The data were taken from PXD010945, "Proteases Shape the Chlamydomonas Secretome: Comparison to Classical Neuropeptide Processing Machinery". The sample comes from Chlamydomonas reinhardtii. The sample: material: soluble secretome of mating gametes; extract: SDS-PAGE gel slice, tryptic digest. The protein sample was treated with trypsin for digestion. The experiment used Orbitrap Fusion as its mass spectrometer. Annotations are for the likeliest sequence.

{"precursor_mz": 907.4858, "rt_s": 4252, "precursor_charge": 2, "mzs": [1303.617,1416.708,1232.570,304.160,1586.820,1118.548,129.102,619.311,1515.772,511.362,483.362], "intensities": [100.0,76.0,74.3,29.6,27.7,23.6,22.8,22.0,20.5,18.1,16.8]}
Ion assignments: 1303.617 -> y11, 1416.708 -> y12, 1232.570 -> y10, 304.160 -> y2, 1586.820 -> y14, 1118.548 -> y9, 619.311 -> y5, 1515.772 -> y13, 511.362 -> b5
ID: KVAVLANEQELSVEER
Confidence: almost certain
Calculated mass: 1812.9581 Da
Precursor mass error: -0.6 ppm
Explained intensity: 91%
Cleavages seen: 8 of 15
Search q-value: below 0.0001
Measured neutral mass: 1812.957 Da